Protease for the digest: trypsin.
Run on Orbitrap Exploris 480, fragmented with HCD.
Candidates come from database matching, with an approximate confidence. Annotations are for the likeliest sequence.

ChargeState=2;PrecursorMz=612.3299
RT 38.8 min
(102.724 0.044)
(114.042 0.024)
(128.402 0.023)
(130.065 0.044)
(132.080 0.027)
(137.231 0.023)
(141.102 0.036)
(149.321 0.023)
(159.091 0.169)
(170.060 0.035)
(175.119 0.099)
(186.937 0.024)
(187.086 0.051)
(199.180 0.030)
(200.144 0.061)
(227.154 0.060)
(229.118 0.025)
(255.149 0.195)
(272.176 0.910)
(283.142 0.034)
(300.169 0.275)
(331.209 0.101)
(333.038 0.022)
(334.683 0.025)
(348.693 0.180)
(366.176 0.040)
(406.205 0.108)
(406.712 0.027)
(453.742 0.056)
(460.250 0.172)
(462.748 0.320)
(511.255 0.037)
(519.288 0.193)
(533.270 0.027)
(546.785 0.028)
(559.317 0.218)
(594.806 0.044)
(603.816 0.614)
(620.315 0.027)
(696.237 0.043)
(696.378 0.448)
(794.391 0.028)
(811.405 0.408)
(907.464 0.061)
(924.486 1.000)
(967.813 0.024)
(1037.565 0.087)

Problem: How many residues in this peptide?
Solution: The peptide has 10 residues.

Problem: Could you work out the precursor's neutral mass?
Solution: 1222.645 Da, i.e. (m/z − 1.00728) × 2.

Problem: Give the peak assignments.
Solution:
159.091  immonium W
175.119  y1
229.118  LD internal
272.176  a2
300.169  b2
331.209  y3
348.693  y6^2
366.176  LDH internal
406.205  y7^2
453.742  y8-H2O^2
460.250  y4
462.748  y8^2
519.288  y9^2
559.317  y5
603.816  prec-NH3^2
696.378  y6
811.405  y7
907.464  y8-NH3
924.486  y8
1037.565  y9

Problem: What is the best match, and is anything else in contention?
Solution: WILDHVEGVR (99%)

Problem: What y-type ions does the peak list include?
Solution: y1, y3, y4, y5, y6, y7, y8 and y9.